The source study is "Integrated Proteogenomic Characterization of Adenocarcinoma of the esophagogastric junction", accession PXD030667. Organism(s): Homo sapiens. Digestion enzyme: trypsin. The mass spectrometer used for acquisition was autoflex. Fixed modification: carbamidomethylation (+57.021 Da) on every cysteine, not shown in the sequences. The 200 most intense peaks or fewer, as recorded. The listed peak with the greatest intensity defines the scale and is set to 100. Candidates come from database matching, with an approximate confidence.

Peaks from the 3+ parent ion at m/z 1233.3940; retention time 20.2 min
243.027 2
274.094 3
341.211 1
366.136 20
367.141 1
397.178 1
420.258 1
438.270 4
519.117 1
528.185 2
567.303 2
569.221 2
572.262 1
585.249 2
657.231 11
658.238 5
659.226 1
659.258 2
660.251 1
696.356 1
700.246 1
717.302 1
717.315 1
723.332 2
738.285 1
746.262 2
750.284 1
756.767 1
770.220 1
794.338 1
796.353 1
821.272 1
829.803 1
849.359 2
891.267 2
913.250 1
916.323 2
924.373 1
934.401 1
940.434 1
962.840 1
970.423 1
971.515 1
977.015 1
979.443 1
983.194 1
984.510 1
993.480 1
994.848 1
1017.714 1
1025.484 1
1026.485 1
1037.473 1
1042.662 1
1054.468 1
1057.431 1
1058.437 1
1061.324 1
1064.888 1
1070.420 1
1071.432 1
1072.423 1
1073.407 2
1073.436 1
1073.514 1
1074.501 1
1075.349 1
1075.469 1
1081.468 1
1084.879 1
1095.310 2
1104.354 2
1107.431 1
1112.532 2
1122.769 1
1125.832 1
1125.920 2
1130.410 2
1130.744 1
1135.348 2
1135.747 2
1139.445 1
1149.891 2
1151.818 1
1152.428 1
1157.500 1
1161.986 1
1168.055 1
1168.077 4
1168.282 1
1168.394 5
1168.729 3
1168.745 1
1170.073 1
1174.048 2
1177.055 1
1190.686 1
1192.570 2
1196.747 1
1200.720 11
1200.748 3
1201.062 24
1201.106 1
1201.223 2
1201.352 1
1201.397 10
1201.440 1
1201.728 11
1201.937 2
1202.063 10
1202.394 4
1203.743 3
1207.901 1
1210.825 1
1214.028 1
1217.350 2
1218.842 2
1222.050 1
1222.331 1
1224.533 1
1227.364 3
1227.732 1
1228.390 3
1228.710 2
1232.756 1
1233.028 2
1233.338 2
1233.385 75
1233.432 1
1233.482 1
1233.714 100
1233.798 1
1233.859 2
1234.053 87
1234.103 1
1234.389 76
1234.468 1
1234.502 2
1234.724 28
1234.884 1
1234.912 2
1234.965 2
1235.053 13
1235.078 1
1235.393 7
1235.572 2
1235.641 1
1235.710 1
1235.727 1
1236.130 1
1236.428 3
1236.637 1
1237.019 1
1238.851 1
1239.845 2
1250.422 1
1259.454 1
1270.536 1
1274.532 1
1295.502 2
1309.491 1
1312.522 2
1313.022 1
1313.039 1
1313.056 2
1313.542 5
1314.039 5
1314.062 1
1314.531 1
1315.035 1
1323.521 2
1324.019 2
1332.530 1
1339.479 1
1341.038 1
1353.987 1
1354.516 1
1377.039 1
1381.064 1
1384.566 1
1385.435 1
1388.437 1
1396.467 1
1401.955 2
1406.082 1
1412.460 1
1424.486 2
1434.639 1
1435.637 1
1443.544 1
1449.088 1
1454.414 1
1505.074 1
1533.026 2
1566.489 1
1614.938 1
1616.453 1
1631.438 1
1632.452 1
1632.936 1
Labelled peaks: y3 341.211, y4-H2O 420.258, y4 438.270, y5 567.303, b5 585.249, y6 696.356, y7-NH3 794.338, y8 940.434, y9 1107.431, y18(2+) 1151.818, b9 1152.428, y28(3+) 1190.686, prec-H3PO4(3+) 1200.720, prec-H3PO4(3+) isotope 1201.062, prec-H2O(3+) 1227.364, prec-NH3(3+) 1227.732, prec(3+) 1233.385, prec(3+) isotope 1233.714, prec(3+) 2nd isotope 1234.053, prec(3+) 3rd isotope 1234.389, b19(2+) 1238.851, b10-NH3 1250.422, b11 1396.467, y25(2+) 1614.938
Proposed peptide: KEPDDS[Phospho]RDEDEDEDES[Phospho]S[Phospho]EEDS[Phospho]EDEEPPPK (35%) / something unlisted (65%)
Precursor neutral mass: 3697.160 Da